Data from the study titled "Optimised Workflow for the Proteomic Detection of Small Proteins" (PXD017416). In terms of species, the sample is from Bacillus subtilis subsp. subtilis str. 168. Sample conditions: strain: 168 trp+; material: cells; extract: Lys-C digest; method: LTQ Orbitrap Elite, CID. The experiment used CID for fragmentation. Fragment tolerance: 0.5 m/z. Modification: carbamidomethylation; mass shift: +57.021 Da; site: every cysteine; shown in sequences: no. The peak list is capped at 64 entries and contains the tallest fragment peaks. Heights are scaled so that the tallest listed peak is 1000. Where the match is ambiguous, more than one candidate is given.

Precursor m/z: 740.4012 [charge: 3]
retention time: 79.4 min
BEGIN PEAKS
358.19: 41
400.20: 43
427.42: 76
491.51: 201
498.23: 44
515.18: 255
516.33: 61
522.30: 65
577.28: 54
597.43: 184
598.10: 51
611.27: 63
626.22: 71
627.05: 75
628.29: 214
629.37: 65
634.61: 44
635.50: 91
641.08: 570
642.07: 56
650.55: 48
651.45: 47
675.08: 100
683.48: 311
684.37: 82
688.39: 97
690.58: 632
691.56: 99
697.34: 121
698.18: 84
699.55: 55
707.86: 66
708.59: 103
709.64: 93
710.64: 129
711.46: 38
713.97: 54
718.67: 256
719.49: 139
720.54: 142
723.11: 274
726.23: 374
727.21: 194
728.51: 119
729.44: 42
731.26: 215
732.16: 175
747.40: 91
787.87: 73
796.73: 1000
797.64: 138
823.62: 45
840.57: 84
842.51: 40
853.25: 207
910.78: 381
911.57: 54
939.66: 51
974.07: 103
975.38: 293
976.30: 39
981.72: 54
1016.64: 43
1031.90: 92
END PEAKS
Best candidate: [Carbamyl]-NLEDIVIVSPDHGGVTRARK [0.80]
Observed mass: 2218.182 Da
Peak identities:
- y15²⁺, 796.73
- y13²⁺, 690.58
- y12²⁺, 641.08
- y17²⁺, 910.78
- y18²⁺, 975.38
- b4, 515.18
- b5, 628.29
- y16²⁺, 853.25
- y9²⁺, 491.51
- y11²⁺, 597.43
- b12²⁺ or y19³⁺, 688.39
- y19²⁺, 1031.90
- y14²⁺, 747.40
- b7, 840.57
- b5+i, 629.37
- b4+i, 516.33
- y9, 981.72
- b8, 939.66
- b3, 400.20